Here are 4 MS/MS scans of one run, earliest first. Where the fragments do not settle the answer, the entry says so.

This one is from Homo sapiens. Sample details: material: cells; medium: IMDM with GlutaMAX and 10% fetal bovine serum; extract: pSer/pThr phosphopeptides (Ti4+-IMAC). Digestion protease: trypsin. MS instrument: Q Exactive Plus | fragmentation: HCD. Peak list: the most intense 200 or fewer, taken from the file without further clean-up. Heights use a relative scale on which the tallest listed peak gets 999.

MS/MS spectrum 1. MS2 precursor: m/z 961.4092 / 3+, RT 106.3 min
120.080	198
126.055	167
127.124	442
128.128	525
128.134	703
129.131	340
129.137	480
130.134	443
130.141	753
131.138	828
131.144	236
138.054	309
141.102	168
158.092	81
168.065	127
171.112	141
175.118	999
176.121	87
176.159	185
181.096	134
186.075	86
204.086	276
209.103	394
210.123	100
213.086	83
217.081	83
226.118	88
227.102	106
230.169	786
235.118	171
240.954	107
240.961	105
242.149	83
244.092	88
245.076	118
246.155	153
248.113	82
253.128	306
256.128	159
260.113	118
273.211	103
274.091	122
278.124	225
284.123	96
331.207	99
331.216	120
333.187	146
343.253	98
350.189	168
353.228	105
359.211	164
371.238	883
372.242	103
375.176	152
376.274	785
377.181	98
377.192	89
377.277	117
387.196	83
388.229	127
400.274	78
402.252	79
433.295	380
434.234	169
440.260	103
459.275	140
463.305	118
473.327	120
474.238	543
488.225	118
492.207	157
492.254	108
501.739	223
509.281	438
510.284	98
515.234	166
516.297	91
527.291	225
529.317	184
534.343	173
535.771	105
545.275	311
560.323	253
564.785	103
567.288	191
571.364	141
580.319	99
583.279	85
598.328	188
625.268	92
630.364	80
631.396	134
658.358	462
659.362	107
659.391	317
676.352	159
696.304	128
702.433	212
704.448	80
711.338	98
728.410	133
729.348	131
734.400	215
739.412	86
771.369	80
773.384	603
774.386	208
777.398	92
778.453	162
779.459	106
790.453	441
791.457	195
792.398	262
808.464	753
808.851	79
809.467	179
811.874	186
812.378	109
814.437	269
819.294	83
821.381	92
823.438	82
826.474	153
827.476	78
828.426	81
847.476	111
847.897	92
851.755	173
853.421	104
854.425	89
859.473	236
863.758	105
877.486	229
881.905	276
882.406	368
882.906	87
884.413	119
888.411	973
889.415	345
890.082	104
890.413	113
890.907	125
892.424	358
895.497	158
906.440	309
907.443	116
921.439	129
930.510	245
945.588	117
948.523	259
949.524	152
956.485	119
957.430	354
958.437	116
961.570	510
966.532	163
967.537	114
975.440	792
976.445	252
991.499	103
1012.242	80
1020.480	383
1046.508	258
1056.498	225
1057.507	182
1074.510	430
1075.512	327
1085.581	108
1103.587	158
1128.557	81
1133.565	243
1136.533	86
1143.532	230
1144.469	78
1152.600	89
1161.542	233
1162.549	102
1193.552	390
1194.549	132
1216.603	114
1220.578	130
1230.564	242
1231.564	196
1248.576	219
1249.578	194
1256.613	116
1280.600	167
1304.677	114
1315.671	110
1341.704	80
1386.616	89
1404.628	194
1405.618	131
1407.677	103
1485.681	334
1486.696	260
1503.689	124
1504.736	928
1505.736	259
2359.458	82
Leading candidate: [+229.1629]-EDALDDSVSSS[+79.9663]S[+79.9663]VHASPLASS[+79.9663]PVR (0.50); [+229.1629]-EDALDDSVSS[+79.9663]SS[+79.9663]VHASPLASS[+79.9663]PVR (0.10); [+229.1629]-EDALDDSVSSSS[+79.9663]VHAS[+79.9663]PLASS[+79.9663]PVR (0.10); [+229.1629]-EDALDDSVSS[+79.9663]S[+79.9663]SVHASPLASS[+79.9663]PVR (0.05)
The site of the modification is ambiguous.
Fragment assignments for the leading candidate: y1 at 175.118, y3 at 371.238, y5 at 625.268, y6 at 696.304, y8 at 906.440, b1 at 359.211, b2 at 474.238, b3 at 545.275, b4 at 658.358, b5 at 773.384, b6 at 888.411, b7 at 975.440, b8 at 1074.510, b9 at 1161.542, b10 at 1248.576, y1-NH3 at 158.092, y3-H2O at 353.228, y4-H3PO4 at 440.260, y5-H3PO4 at 527.291, y6-H3PO4 at 598.328, y8-H3PO4 at 808.464, y9-H3PO4 at 895.497, y10-H3PO4 at 966.532, y10-H2O at 1046.508, y11-H3PO4 at 1103.587, b7-H2O at 957.430, b8-H2O at 1056.498, b9-H2O at 1143.532, b10-H2O at 1230.564, a1 at 331.216, a4 at 630.364, a10 at 1220.578, int(ASP) at 256.128, intact tag at 230.169, tag reporter at 127.124, tag reporter at 128.128, tag reporter at 128.134, tag reporter at 129.131, tag reporter at 129.137, tag reporter at 130.134, tag reporter at 130.141, tag reporter at 131.138, tag reporter at 131.144, y1 isotope at 176.121, y3 isotope at 372.242, b4 isotope at 659.362, b5 isotope at 774.386, y8-H3PO4 isotope at 809.467, b6 isotope at 889.415, b6 2nd isotope at 890.413, y8 isotope at 907.443, b7-H2O isotope at 958.437, y10-H3PO4 isotope at 967.537, b7 isotope at 976.445, b8-H2O isotope at 1057.507, b8 isotope at 1075.512, b9 isotope at 1162.549, b10-H2O isotope at 1231.564, b10 isotope at 1249.578

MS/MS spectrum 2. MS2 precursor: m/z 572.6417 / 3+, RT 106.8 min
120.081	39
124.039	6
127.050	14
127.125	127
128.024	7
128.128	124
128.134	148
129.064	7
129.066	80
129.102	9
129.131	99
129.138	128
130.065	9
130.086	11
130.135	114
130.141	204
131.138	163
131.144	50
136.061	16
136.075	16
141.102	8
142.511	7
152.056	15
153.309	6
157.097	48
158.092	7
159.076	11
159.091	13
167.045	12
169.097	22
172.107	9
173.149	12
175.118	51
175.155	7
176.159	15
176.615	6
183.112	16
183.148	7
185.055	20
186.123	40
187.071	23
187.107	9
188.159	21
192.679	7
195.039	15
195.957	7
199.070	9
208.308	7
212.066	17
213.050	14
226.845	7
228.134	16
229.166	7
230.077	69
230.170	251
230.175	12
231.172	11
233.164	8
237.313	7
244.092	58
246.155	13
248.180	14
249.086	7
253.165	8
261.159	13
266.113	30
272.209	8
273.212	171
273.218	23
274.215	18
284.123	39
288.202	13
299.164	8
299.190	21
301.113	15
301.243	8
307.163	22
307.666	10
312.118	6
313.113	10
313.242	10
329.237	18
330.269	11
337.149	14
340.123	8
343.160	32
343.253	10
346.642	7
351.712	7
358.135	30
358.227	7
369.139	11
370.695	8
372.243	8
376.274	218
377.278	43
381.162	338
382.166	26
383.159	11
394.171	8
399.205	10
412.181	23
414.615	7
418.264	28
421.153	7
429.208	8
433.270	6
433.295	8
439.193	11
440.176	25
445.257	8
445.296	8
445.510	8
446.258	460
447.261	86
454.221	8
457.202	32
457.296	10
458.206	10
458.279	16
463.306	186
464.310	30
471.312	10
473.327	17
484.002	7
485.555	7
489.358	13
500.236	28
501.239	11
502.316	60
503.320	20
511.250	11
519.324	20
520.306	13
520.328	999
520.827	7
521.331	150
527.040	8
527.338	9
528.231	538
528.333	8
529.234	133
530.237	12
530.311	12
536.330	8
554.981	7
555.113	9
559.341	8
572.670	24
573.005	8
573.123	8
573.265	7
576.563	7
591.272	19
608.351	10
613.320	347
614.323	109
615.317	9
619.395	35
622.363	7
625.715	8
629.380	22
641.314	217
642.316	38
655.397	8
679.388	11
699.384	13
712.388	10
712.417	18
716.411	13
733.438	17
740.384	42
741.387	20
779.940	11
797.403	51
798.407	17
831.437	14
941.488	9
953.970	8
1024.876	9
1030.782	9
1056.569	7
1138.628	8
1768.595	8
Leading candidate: [+229.1629]-C[+47.9847]FIVGADNVGSK[+229.1629] (0.90)
Fragment assignments: y1 at 376.274, y2 at 463.306, y3 at 520.328, y4 at 619.395, y5 at 733.438, b1 at 381.162, b2 at 528.231, b3 at 641.314, b4 at 740.384, b5 at 797.403, y2-H2O at 445.296, y3-H2O at 502.316, y5-NH3 at 716.411, y6-NH3 at 831.437, a2 at 500.236, a3 at 613.320, a4 at 712.388, int(GA) at 129.066, int(VG-CO) at 129.102, int(VG) at 157.097, int(AD-CO) at 159.076, int(AD) at 187.071, int(VGA) at 228.134, int(DN) at 230.077, int(FI-CO) at 233.164, int(GAD) at 244.092, int(FI) at 261.159, int(ADN) at 301.113, int(VGAD) at 343.160, int(GADN) at 358.135, immonium F at 120.081, intact tag at 230.170, tag reporter at 127.125, tag reporter at 128.128, tag reporter at 128.134, tag reporter at 129.131, tag reporter at 129.138, tag reporter at 130.135, tag reporter at 130.141, tag reporter at 131.138, tag reporter at 131.144, intact tag isotope at 231.172, y1 isotope at 377.278, b1 isotope at 382.166, y2 isotope at 464.310, a2 isotope at 501.239, y3-H2O isotope at 503.320, y3 isotope at 521.331, b2 isotope at 529.234, b2 2nd isotope at 530.237, a3 isotope at 614.323, b3 isotope at 642.316, b4 isotope at 741.387, b5 isotope at 798.407

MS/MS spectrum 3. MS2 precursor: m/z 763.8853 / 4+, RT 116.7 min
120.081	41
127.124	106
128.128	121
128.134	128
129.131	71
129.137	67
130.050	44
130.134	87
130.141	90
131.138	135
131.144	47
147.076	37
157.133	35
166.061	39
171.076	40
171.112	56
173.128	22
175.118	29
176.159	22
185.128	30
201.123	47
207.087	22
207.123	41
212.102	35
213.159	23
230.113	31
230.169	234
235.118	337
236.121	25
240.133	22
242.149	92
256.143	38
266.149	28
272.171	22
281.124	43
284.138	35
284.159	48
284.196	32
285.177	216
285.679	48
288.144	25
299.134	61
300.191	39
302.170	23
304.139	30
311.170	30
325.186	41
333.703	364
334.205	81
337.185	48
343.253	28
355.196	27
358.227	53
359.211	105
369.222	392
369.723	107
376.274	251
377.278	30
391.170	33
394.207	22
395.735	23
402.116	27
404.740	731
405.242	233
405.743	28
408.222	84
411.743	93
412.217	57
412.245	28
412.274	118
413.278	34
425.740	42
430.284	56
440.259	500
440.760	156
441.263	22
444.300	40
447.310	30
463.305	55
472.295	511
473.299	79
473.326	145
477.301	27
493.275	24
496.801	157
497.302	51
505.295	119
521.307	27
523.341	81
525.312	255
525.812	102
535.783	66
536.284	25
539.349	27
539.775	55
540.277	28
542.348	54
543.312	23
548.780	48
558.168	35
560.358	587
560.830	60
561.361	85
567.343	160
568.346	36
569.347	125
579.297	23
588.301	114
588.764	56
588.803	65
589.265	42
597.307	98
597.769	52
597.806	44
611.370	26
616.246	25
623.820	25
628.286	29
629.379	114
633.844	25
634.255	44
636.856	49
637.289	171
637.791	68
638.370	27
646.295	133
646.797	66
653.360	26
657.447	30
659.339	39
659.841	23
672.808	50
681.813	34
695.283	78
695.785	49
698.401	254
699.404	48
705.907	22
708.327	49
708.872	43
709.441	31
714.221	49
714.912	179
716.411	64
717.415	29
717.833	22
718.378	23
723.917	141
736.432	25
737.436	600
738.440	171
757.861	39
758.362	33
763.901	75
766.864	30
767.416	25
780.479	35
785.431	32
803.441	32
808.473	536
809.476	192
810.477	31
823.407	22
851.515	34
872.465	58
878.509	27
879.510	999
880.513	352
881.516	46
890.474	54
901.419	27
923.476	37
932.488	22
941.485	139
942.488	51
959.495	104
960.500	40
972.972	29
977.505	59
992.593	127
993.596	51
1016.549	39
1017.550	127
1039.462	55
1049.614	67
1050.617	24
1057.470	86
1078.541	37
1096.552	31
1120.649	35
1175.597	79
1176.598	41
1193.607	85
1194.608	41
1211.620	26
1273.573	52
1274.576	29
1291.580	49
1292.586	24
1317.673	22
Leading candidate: [+229.1629]-ELPPAAAIGATSLVAAPHS[+79.9663]SSSS[+79.9663]PSK[+229.1629] via the M+1 peak (0.80); [+229.1629]-ELPPAAAIGATSLVAAPHS[+79.9663]SSS[+79.9663]SPSK[+229.1629] via the M+1 peak (0.10)
The site of the modification is ambiguous.
Fragment assignments for the leading candidate: y1 at 376.274, y2 at 463.305, y3 at 560.358, y6 at 901.419, y10^2+ at 695.283, b1 at 359.211, b2 at 472.295, b3 at 569.347, b5 at 737.436, b6 at 808.473, b7 at 879.510, b8 at 992.593, b9 at 1049.614, b10 at 1120.649, y3-H2O at 542.348, y3-NH3^2+ at 272.171, y4-H3PO4 at 629.379, y5-H3PO4 at 716.411, y6-H3PO4 at 803.441, y7-H3PO4 at 890.474, y8-H3PO4 at 1057.470, y9-H3PO4^2+ at 597.769, y10-H3PO4 at 1291.580, y10-H3PO4^2+ at 646.295, y11-H3PO4^2+ at 681.813, y13-H3PO4^2+ at 766.864, y14-H3PO4^2+ at 823.407, a2 at 444.300, a5 at 709.441, a6 at 780.479, a7 at 851.515, int(GAT-H2O) at 212.102, int(GAT) at 230.113, int(PAA) at 240.133, int(AIG) at 242.149, int(PPA) at 266.149, int(TSL-H2O) at 284.159, int(LVA) at 284.196, int(SLV) at 300.191, int(TSL) at 302.170, int(PAAA) at 311.170, int(PPAA) at 337.185, int(PHS[+79.9663]) at 402.116, int(PPAAA) at 408.222, int(PPAAAI) at 521.307, intact tag at 230.169, tag reporter at 127.124, tag reporter at 128.128, tag reporter at 128.134, tag reporter at 129.131, tag reporter at 129.137, tag reporter at 130.134, tag reporter at 130.141, tag reporter at 131.138, tag reporter at 131.144, y1 isotope at 377.278, b2 isotope at 473.299, y3 isotope at 561.361, y10-H3PO4^2+ isotope at 646.797, y10^2+ isotope at 695.785, y5-H3PO4 isotope at 717.415, b5 isotope at 738.440, b6 isotope at 809.476, b6 2nd isotope at 810.477, b7 isotope at 880.513, b7 2nd isotope at 881.516, b8 isotope at 993.596, b9 isotope at 1050.617, y10-H3PO4 isotope at 1292.586

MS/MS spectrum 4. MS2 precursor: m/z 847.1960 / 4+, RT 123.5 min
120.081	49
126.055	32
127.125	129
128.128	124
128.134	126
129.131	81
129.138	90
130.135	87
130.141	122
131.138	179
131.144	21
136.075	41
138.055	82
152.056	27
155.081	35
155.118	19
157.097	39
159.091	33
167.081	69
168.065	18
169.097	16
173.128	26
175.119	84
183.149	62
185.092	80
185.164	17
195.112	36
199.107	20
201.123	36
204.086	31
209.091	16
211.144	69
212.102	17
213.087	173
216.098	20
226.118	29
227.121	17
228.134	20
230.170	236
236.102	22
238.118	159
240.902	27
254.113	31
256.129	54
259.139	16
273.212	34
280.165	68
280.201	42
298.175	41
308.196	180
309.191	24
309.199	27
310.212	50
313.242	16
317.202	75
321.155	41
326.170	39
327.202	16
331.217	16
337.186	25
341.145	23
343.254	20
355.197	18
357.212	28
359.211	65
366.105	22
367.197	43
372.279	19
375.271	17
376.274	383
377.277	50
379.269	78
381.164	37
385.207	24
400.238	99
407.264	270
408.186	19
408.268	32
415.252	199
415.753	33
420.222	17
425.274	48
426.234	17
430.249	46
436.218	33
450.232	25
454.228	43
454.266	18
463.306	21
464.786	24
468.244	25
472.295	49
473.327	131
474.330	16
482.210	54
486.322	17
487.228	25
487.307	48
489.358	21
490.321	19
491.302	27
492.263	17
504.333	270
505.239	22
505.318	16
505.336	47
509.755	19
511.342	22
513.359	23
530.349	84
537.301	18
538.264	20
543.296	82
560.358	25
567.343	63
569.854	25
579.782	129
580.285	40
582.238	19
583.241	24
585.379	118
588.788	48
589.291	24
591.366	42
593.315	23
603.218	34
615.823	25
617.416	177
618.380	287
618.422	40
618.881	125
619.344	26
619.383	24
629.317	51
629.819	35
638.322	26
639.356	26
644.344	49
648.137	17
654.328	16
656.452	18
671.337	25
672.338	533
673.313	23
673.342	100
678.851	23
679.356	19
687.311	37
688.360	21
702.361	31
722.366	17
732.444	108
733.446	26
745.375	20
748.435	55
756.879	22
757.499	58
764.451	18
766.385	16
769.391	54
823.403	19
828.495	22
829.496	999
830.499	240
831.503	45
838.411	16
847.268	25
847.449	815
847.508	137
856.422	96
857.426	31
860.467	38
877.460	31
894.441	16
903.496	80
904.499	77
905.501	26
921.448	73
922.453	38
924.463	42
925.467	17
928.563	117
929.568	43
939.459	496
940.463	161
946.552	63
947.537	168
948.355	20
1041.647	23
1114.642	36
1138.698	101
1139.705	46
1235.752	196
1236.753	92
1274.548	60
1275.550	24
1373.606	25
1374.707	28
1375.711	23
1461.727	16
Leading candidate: [+229.1629]-SPEEPST[+79.9663]PGTVVSSPSISTPPIVPDIQK[+229.1629] via the M+1 peak (0.90)
Fragment assignments: y1 at 376.274, y2 at 504.333, y3 at 617.416, y4 at 732.444, y5 at 829.496, y5^2+ at 415.252, y6 at 928.563, y6^2+ at 464.786, y7 at 1041.647, y8 at 1138.698, y8^2+ at 569.854, y9 at 1235.752, y9^2+ at 618.380, b1 at 317.202, b3 at 543.296, b4 at 672.338, b5 at 769.391, b6 at 856.422, y2-H2O at 486.322, y2-NH3 at 487.307, b4-H2O at 654.328, b6-H2O at 838.411, b7-H3PO4 at 939.459, b10-H2O at 1274.548, b11-H2O at 1373.606, a4 at 644.344, int(PG) at 155.081, int(PS-CO) at 157.097, int(PS-H2O) at 167.081, int(TV-CO) at 173.128, int(PI-CO) at 183.149, int(PS) at 185.092, int(PP) at 195.112, int(TP) at 199.107, int(TV) at 201.123, int(PI) at 211.144, int(PD) at 213.087, int(PGT-H2O) at 238.118, int(PGT) at 256.129, int(PSI-H2O) at 280.165, int(PSI) at 298.175, int(PPI) at 308.196, int(PIV) at 310.212, int(PDI) at 326.170, int(PGTV) at 355.197, int(GTVV) at 357.212, int(PST[+79.9663]) at 366.105, int(SPSI) at 385.207, int(PPIV) at 407.264, int(PDIQ) at 454.228, int(PGTVV) at 454.266, int(PPIVPD) at 619.344, intact tag at 230.170, tag reporter at 127.125, tag reporter at 128.128, tag reporter at 128.134, tag reporter at 129.131, tag reporter at 129.138, tag reporter at 130.135, tag reporter at 130.141, tag reporter at 131.138, tag reporter at 131.144, int(PPI) isotope at 309.199, y1 isotope at 377.277, int(PPIV) isotope at 408.268, y5^2+ isotope at 415.753, y2 isotope at 505.336, y3 isotope at 618.422, y9^2+ isotope at 618.881, y9^2+ 2nd isotope at 619.383, b4 isotope at 673.342, y4 isotope at 733.446, y5 isotope at 830.499, y5 2nd isotope at 831.503, b6 isotope at 857.426, y6 isotope at 929.568, b7-H3PO4 isotope at 940.463, y8 isotope at 1139.705, y9 isotope at 1236.753, b10-H2O isotope at 1275.550